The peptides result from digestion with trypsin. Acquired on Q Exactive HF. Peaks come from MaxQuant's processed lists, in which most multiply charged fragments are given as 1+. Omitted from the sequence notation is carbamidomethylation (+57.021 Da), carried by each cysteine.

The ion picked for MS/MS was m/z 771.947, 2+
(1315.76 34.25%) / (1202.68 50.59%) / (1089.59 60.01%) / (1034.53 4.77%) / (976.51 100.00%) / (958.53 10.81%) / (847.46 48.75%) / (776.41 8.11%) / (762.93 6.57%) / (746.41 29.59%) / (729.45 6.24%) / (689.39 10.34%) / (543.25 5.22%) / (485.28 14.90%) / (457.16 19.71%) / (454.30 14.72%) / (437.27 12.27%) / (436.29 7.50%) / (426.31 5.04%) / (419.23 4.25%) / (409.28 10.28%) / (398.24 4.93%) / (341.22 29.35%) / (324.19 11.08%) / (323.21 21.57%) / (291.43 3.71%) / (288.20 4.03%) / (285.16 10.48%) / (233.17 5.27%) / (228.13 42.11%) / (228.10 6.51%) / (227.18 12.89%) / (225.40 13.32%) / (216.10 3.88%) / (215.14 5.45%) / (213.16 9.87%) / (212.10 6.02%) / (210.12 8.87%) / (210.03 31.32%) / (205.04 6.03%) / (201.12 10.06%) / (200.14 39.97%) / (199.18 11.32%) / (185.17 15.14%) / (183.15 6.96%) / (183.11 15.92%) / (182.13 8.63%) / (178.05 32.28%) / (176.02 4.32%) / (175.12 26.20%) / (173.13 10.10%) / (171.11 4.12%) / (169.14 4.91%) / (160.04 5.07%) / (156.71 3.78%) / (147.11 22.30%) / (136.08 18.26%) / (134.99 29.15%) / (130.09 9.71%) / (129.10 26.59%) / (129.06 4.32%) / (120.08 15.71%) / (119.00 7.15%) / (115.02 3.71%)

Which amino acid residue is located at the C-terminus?
R, arginine.

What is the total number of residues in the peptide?
14 residues long.

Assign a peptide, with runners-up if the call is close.
QVILIETGSTQVVR - 0.99

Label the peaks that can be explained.
y9	976.51
y10	1089.59
y11	1202.68
y8	847.46
b2	228.13
a2	200.14
y12	1315.76
y7	746.41
b3	341.22
y1	175.12
b3-H2O	323.21
int(VI-CO)	185.17
b4	454.30
int(IL)	227.18
b4-NH3	437.27
int(IL-CO)	199.18
b3-NH3	324.19
y6	689.39
int(VI)	213.16
b2-H2O	210.12
b4-H2O	436.29
parent-H2O++	762.93
a4	426.31